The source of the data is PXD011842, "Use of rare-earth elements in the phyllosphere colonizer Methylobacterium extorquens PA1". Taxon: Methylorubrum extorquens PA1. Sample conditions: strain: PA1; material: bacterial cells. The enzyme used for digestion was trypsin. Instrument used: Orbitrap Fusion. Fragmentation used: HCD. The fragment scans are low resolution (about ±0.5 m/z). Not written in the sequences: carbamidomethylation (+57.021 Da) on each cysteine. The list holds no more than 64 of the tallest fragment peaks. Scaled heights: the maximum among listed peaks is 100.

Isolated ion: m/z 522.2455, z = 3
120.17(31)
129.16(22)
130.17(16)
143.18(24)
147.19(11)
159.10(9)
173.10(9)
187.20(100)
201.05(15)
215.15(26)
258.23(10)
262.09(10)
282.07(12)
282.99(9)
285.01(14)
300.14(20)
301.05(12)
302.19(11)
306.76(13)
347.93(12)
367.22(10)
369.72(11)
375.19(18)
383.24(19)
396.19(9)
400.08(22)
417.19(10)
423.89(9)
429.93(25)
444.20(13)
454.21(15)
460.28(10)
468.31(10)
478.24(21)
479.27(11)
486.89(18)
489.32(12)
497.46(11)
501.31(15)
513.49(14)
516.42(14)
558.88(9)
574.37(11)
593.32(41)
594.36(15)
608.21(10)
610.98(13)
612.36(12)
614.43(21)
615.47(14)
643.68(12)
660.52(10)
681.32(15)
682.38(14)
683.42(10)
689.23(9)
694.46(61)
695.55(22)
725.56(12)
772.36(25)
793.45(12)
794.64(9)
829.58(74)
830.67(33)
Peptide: HFDPDCVTAFLSR - very strong
PTMs: only the fixed ones
Chemical formula: C69H101N19O21S
Precursor error: +0.4 ppm
Intensity explained: 32%
Bonds covered: 8 of 12
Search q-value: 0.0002
Order not fixed by the main ion series: H1-F2, P4-D5, A9-F10, S12-R13
Interpreted peaks: imm(F) = 120.17, b(2)(2+) = 143.18, y(2) = 262.09, b(2) = 285.01, b(5)(2+) = 306.76, y(6)(2+) = 347.93, y(3) = 375.19, b(3) = 400.08, b(8)(2+) = 486.89, precursor-18(3+) = 516.42, y(5) = 593.32, y(5) M+1 = 594.36, b(5) = 612.36, y(6) = 694.46, y(6) M+1 = 695.55, b(6) = 772.36, y(7) = 793.45